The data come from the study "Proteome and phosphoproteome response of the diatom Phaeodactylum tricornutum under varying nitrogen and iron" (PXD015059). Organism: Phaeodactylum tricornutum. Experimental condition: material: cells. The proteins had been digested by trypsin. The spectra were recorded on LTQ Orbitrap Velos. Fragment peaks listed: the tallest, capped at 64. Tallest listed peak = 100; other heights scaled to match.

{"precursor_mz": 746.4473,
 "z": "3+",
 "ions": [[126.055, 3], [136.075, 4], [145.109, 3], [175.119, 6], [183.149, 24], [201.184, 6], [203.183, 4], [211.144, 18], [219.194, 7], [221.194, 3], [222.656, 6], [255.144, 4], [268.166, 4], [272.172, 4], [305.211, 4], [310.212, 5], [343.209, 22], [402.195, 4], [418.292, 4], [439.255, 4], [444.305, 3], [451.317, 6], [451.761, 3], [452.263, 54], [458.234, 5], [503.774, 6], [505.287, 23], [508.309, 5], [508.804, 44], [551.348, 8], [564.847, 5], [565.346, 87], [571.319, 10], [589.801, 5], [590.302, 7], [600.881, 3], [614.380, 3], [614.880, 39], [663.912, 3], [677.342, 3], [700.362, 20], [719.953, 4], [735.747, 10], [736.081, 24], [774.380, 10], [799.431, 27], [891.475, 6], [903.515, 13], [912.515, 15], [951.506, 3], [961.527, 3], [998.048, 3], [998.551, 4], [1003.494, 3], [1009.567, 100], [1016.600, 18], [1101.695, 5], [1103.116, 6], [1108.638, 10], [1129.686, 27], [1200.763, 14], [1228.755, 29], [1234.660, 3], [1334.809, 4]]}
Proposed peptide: [iTRAQ8plex]-DRVLDILVPLVELDAPR (99%)
Mods: an iTRAQ 8-plex tag on the N-terminus
Monoisotopic mass: 2236.3098 Da
Error: +4.6 ppm
Explained intensity: 78%
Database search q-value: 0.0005
Taxon: Phaeodactylum tricornutum
Neutral mass: 2236.320 Da
Residues whose order the peaks leave open: D1-D5
What each peak is:
175.12,y1
272.17,y2
343.21,y3
458.23,y4
571.32,y5
700.36,y6
799.43,y7
912.52,y8
1009.57,y9
505.29,y9++
1108.64,y10
1334.81,y12
903.52,b5
452.26,b5++
1016.60,b6
508.80,b6++
1129.69,b7
565.35,b7++
1228.76,b8
614.88,b8++
719.95,b10++
255.14,y2-NH3
1101.70,a7
1200.76,a8
183.15,internal PL-CO
211.14,internal PL
310.21,internal LVP
439.26,internal PLVE
305.21,whole tag